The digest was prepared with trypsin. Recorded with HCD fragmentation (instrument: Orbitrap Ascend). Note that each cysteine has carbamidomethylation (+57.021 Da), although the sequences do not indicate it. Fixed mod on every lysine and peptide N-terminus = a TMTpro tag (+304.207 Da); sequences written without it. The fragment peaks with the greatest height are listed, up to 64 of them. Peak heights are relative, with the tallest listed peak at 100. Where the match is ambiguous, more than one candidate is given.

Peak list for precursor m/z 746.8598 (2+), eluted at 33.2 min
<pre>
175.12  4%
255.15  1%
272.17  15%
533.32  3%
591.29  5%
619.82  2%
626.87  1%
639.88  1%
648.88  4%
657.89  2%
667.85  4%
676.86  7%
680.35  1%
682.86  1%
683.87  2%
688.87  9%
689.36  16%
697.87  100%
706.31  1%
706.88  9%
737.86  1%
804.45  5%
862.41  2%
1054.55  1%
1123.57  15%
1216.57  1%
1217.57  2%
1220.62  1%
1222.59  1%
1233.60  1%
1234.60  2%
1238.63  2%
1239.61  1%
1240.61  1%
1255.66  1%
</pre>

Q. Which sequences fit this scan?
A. IDRDSYS[Phospho]PR
Match confidence: secure

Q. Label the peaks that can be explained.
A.
| m/z | ion |
|---|---|
| 175.12 | y1+ |
| 272.17 | y2+ |
| 533.32 | b2+ |
| 804.45 | b4+ |
| 1054.55 | b6+ |
| 255.15 | y2-NH3+ |
| 591.29 | y5-H3PO4+ |
| 706.31 | y6-H3PO4+ |
| 862.41 | y7-H3PO4+ |
| 1123.57 | b7-H3PO4+ |
| 1220.62 | b8-H3PO4+ |
| 697.87 | parent-H3PO4++ |
| 737.86 | parent-H2O++ |